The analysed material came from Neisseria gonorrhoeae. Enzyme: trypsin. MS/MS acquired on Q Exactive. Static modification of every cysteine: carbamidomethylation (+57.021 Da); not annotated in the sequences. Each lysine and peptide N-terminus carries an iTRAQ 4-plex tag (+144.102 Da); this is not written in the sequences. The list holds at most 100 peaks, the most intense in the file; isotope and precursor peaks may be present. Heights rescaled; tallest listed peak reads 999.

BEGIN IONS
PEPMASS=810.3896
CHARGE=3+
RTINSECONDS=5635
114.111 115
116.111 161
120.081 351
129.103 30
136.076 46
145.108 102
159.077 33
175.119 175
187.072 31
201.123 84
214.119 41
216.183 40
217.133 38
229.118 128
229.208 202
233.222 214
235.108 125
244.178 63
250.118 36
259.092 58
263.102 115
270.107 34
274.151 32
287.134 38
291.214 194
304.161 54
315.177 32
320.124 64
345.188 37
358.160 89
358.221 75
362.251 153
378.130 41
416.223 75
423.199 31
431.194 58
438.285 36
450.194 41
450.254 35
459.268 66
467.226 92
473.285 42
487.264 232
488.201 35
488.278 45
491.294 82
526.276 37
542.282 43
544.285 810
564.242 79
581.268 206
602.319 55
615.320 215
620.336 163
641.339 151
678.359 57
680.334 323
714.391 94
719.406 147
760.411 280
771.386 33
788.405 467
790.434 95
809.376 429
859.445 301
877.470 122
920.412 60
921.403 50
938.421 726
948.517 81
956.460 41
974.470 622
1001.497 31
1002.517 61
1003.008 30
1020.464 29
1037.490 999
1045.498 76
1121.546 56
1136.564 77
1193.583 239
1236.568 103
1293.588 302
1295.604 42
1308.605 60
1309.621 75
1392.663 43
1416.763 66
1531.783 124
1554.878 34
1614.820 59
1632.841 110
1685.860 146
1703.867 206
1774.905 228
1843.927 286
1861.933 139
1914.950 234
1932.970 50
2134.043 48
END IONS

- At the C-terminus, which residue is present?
  Residue: arginine (R).

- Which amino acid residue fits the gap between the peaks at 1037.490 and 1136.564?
  Here the gap is 99.074, a match for valine (V) with its residue mass of 99.068.

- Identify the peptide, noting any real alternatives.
  1) VNEGPFADFN[+0.9840]GVVEEVNYER	90%

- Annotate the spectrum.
  y1 = 175.12 | y2 = 304.16 | y3 = 467.23 | y4 = 581.27 | y5 = 680.33 | y7 = 938.42 | y8 = 1037.49 | y9 = 1136.56 | y10 = 1193.58 | y11 = 1308.61 | b1 = 244.18 | b2 = 358.22 | b3 = 487.26 | b4 = 544.29 | b5 = 641.34 | b6 = 788.41 | b7 = 859.45 | b8 = 974.47 | b9 = 1121.55 | b10 = 1236.57 | b11 = 1293.59 | b12 = 1392.66 | y2-NH3 = 287.13 | y3-NH3 = 450.19 | y4-NH3 = 564.24 | y7-H2O = 920.41 | y7-NH3 = 921.40 | y8-NH3 = 1020.46 | b4-H2O = 526.28 | b6-NH3 = 771.39 | b8-H2O = 956.46 | a1 = 216.18 | a3 = 459.27 | a6 = 760.41 | int. EG-CO = 159.08 | int. EG = 187.07 | int. VE-CO = 201.12 | int. VN = 214.12 | int. VE = 229.12 | int. DF-CO = 235.11 | int. EE = 259.09 | int. DF = 263.10 | int. FN[+0.9840]G = 320.12 | int. VEE = 358.16 | int. DFN[+0.9840] = 378.13 | int. EGPF = 431.19 | F immonium = 120.08 | Y immonium = 136.08 | whole tag = 145.11 | reporter = 114.11 | reporter = 116.11

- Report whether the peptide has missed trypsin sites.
  There are none.

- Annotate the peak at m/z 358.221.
  The peak at m/z 358.221 is assigned to b2, which represents the first 2 residues (VN), charge 1+.

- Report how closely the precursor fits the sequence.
  With a calculated m/z of 810.3841, the error comes to +6.8 ppm.